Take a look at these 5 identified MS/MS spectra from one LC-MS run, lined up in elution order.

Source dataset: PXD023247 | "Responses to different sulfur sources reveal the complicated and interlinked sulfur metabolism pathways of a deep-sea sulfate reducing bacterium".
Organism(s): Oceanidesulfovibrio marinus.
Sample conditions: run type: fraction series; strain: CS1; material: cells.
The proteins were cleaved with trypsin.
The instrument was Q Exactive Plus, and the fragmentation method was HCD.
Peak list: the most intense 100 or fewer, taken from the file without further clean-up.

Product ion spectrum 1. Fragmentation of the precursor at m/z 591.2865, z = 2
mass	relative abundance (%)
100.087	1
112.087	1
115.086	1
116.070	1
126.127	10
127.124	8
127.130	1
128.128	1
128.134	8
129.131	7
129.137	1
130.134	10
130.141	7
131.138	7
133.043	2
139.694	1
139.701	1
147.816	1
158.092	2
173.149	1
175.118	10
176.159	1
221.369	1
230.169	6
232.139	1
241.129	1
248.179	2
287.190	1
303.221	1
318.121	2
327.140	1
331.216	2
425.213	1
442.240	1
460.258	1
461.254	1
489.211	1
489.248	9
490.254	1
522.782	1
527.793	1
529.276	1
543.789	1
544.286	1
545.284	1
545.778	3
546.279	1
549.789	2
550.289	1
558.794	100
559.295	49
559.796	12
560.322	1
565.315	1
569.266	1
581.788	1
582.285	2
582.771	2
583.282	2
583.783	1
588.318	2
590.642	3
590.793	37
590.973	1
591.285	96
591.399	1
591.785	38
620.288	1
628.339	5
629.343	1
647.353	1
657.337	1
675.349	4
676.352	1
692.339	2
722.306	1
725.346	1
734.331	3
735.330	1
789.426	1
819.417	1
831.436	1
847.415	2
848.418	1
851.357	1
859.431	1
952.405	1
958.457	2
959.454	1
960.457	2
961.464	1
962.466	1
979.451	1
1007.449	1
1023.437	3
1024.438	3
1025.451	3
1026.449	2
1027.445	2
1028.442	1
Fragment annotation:
| m/z | ion |
|---|---|
| 175.118 | y1 +R |
| 722.306 | y5 |
| 331.216 | b1 +(tmt)-T |
| 460.258 | b2 +E |
| 620.288 | b3 +C(cam) |
| 734.331 | b4 +N |
| 847.415 | b5 +L |
| 1007.449 | b6 +C(cam) |
| 158.092 | y1-NH3 |
| 318.121 | y2-NH3 |
| 303.221 | a1 |
| 819.417 | a5 |
| 979.451 | a6 |
| 582.771 | precursor-NH3++ |
| 591.285 | precursor++ |
| 112.087 | immonium R-NH3 |
| 133.043 | immonium C(cam) |
| 230.169 | intact tag |
| 126.127 | reporter ion |
| 127.124 | reporter ion |
| 127.130 | reporter ion |
| 128.128 | reporter ion |
| 128.134 | reporter ion |
| 129.131 | reporter ion |
| 129.137 | reporter ion |
| 130.134 | reporter ion |
| 130.141 | reporter ion |
| 131.138 | reporter ion |
| 591.785 | precursor++ isotope |
| 735.330 | b4 isotope |
| 848.418 | b5 isotope |
Hits:
1) (tmt)-TEC(cam)NLC(cam)R | good
Precursor error: +4.5 ppm | Matched intensity: 44% | Cleavage: one end was not made by the enzyme

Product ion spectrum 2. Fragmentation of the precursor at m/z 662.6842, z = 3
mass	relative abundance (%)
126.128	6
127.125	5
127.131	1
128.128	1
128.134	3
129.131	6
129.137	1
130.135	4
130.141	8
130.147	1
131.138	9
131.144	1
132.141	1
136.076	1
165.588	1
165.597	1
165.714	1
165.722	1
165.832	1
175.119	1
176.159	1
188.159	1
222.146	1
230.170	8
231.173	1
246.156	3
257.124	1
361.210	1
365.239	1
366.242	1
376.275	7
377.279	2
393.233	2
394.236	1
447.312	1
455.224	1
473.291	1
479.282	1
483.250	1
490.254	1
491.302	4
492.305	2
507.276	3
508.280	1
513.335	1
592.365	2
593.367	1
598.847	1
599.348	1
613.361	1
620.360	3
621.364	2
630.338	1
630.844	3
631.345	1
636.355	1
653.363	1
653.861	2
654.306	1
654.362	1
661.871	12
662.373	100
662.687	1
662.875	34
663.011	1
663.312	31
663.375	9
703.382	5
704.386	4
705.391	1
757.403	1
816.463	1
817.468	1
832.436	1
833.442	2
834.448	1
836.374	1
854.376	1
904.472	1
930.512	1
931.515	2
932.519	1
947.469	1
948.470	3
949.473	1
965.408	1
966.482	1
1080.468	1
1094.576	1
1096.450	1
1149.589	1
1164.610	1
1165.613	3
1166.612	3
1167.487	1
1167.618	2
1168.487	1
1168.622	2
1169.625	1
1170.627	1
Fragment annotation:
| m/z | ion |
|---|---|
| 376.275 | y1 +K(tmt) |
| 513.335 | y2 +H |
| 757.403 | y4 +ED |
| 904.472 | y5 +F |
| 1166.612 | y7 +YV |
| 473.291 | b2 +K(tmt)D |
| 636.355 | b3 +Y |
| 966.482 | b6-NH3 |
| 483.250 | b6-H2O++ |
| 662.687 | precursor+++ |
| 136.076 | immonium Y |
| 230.170 | intact tag |
| 126.128 | reporter ion |
| 127.125 | reporter ion |
| 127.131 | reporter ion |
| 128.128 | reporter ion |
| 128.134 | reporter ion |
| 129.131 | reporter ion |
| 129.137 | reporter ion |
| 130.135 | reporter ion |
| 130.141 | reporter ion |
| 130.147 | reporter ion |
| 131.138 | reporter ion |
| 131.144 | reporter ion |
| 132.141 | reporter ion isotope |
| 231.173 | intact tag isotope |
| 377.279 | y1 isotope |
| 1167.618 | y7 isotope |
| 1168.622 | y7 2nd isotope |
| 1169.625 | y7 3rd isotope |
Hits:
1) K(tmt)DYPSYVFEDHK(tmt) | good
Precursor error: +0.4 ppm | Matched intensity: 22%

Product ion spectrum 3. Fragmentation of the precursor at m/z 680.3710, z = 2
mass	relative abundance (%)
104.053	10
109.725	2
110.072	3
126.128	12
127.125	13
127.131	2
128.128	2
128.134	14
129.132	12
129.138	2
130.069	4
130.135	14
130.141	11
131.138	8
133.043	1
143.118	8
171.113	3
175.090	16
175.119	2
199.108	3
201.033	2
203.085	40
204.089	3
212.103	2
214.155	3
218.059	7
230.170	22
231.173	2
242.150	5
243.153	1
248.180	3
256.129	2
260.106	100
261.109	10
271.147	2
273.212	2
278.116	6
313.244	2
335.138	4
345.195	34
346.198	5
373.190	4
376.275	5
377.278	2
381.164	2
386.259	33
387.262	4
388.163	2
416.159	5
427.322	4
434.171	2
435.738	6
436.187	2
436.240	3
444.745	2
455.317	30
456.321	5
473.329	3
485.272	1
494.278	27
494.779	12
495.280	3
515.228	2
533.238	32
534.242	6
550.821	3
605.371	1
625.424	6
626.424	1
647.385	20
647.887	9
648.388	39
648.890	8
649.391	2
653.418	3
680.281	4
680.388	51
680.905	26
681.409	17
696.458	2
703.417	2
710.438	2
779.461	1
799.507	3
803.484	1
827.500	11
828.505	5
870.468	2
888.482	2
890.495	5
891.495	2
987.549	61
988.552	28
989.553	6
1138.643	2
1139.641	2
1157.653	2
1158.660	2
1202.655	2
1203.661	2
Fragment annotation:
| m/z | ion |
|---|---|
| 278.116 | y2 +C(cam)V |
| 335.138 | y3 +G |
| 436.187 | y4 +T |
| 533.238 | y5 +P |
| 890.495 | y6 +K(tmt) |
| 987.549 | y7 +P |
| 494.278 | y7++ |
| 550.821 | y8++ +L |
| 1157.653 | y9 +G |
| 203.085 | b2 +MA |
| 260.106 | b3 +G |
| 373.190 | b4 +L |
| 827.500 | b6 +PK(tmt) |
| 515.228 | y5-H2O |
| 485.272 | y7-H2O++ |
| 175.090 | a2 |
| 345.195 | a4 |
| 799.507 | a6 |
| 143.118 | int GL-CO |
| 171.113 | int GL |
| 199.108 | int PT |
| 218.059 | int GC(cam) |
| 242.150 | int AGL |
| 256.129 | int PTG |
| 416.159 | int PTGC(cam) |
| 427.322 | int PK(tmt)-CO |
| 455.317 | int PK(tmt) |
| 625.424 | int GLPK(tmt) |
| 653.418 | int PK(tmt)PT |
| 710.438 | int PK(tmt)PTG |
| 870.468 | int PK(tmt)PTGC(cam) |
| 104.053 | immonium M |
| 133.043 | immonium C(cam) |
| 230.170 | intact tag |
| 126.128 | reporter ion |
| 127.125 | reporter ion |
| 127.131 | reporter ion |
| 128.128 | reporter ion |
| 128.134 | reporter ion |
| 129.132 | reporter ion |
| 129.138 | reporter ion |
| 130.135 | reporter ion |
| 130.141 | reporter ion |
| 131.138 | reporter ion |
| 204.089 | b2 isotope |
| 231.173 | intact tag isotope |
| 243.153 | int AGL isotope |
| 261.109 | b3 isotope |
| 346.198 | a4 isotope |
| 456.321 | int PK(tmt) isotope |
| 494.779 | y7++ isotope |
| 495.280 | y7++ 2nd isotope |
| 534.242 | y5 isotope |
| 626.424 | int GLPK(tmt) isotope |
| 828.505 | b6 isotope |
| 891.495 | y6 isotope |
| 988.552 | y7 isotope |
| 989.553 | y7 2nd isotope |
| 1158.660 | y9 isotope |
Hits:
1) MAGLPK(tmt)PTGC(cam)V | firm
Precursor error: +1.6 ppm | Matched intensity: 70%

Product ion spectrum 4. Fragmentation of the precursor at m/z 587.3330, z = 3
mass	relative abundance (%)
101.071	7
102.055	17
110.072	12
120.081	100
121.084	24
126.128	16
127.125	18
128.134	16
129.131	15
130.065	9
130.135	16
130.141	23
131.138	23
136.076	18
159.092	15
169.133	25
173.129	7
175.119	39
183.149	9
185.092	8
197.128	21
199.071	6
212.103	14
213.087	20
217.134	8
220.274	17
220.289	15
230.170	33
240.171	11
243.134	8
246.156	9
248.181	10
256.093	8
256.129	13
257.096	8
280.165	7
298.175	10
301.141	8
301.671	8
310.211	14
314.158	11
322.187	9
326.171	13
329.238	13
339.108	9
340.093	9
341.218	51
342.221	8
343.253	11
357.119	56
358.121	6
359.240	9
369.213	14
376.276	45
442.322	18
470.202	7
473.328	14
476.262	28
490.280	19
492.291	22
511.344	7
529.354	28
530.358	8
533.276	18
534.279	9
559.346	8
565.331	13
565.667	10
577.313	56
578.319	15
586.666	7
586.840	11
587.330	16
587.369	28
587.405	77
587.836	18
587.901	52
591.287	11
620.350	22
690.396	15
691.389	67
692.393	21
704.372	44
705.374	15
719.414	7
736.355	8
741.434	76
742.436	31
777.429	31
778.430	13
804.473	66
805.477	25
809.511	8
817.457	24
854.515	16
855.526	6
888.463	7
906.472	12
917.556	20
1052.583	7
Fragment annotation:
| m/z | ion |
|---|---|
| 175.119 | y1 +R |
| 246.156 | y2 +A |
| 359.240 | y3 +L |
| 490.280 | y4 +M |
| 577.313 | y5 +S |
| 690.396 | y6 +L |
| 777.429 | y7 +S |
| 906.472 | y8 +E |
| 329.238 | b1 +(tmt)-V |
| 442.322 | b2 +I |
| 529.354 | b3 +S |
| 741.434 | b5 +PD |
| 854.515 | b6 +L |
| 888.463 | y8-H2O |
| 511.344 | b3-H2O |
| 1052.583 | b8-H2O |
| 587.330 | precursor+++ |
| 280.165 | int ISP-H2O |
| 298.175 | int ISP |
| 326.171 | int PDL |
| 102.055 | immonium E |
| 230.170 | intact tag |
| 126.128 | reporter ion |
| 127.125 | reporter ion |
| 128.134 | reporter ion |
| 129.131 | reporter ion |
| 130.135 | reporter ion |
| 130.141 | reporter ion |
| 131.138 | reporter ion |
| 530.358 | b3 isotope |
| 578.319 | y5 isotope |
| 742.436 | b5 isotope |
| 778.430 | y7 isotope |
| 855.526 | b6 isotope |
Hits:
1) (tmt)-VISPDLESLSMLAR | firm
Precursor error: +1.1 ppm | Matched intensity: 33% | Cleavage: one end was not made by the enzyme

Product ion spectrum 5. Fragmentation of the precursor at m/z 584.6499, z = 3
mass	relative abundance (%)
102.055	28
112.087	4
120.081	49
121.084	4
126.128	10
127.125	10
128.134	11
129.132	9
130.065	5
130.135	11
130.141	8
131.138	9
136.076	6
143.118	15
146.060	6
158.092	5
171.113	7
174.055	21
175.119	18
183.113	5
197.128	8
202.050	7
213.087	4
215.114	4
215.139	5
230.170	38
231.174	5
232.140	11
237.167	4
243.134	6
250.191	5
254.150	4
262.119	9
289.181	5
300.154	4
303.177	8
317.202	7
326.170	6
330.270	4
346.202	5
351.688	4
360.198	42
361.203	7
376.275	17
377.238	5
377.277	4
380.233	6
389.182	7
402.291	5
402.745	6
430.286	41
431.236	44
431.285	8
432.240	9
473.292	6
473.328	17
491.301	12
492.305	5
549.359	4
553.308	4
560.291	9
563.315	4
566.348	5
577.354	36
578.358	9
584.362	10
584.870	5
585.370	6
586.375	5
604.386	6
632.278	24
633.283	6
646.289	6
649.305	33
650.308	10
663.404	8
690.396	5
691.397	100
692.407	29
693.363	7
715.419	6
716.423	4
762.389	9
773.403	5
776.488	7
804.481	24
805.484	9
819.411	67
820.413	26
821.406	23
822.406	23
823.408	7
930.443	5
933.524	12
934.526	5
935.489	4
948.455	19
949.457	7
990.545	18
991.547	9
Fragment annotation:
| m/z | ion |
|---|---|
| 175.119 | y1 +R |
| 232.140 | y2 +G |
| 303.177 | y3 +A |
| 360.198 | y4 +G |
| 431.236 | y5 +A |
| 649.305 | y6 +W(diox) |
| 762.389 | y7 +L |
| 819.411 | y8 +G |
| 948.455 | y9 +E |
| 317.202 | b1 +(tmt)-S |
| 430.286 | b2 +L |
| 577.354 | b3 +F |
| 691.397 | b4 +N |
| 804.481 | b5 +L |
| 933.524 | b6 +E |
| 990.545 | b7 +G |
| 158.092 | y1-NH3 |
| 215.114 | y2-NH3 |
| 632.278 | y6-NH3 |
| 930.443 | y9-H2O |
| 402.291 | a2 |
| 549.359 | a3 |
| 663.404 | a4 |
| 776.488 | a5 |
| 143.118 | int GL-CO |
| 171.113 | int GL |
| 215.139 | int LE-CO |
| 243.134 | int LE |
| 262.119 | int FN |
| 300.154 | int LEG |
| 389.182 | int GLW(diox) |
| 102.055 | immonium E |
| 112.087 | immonium R-NH3 |
| 120.081 | immonium F |
| 230.170 | intact tag |
| 126.128 | reporter ion |
| 127.125 | reporter ion |
| 128.134 | reporter ion |
| 129.132 | reporter ion |
| 130.135 | reporter ion |
| 130.141 | reporter ion |
| 131.138 | reporter ion |
| 121.084 | immonium F isotope |
| 231.174 | intact tag isotope |
| 361.203 | y4 isotope |
| 431.285 | b2 isotope |
| 432.240 | y5 isotope |
| 578.358 | b3 isotope |
| 633.283 | y6-NH3 isotope |
| 650.308 | y6 isotope |
| 692.407 | b4 isotope |
| 805.484 | b5 isotope |
| 820.413 | y8 isotope |
| 934.526 | b6 isotope |
| 949.457 | y9 isotope |
| 991.547 | b7 isotope |
Hits:
1) (tmt)-SLFNLEGLW(diox)AGAGR | good
Precursor error: +4.2 ppm | Matched intensity: 75%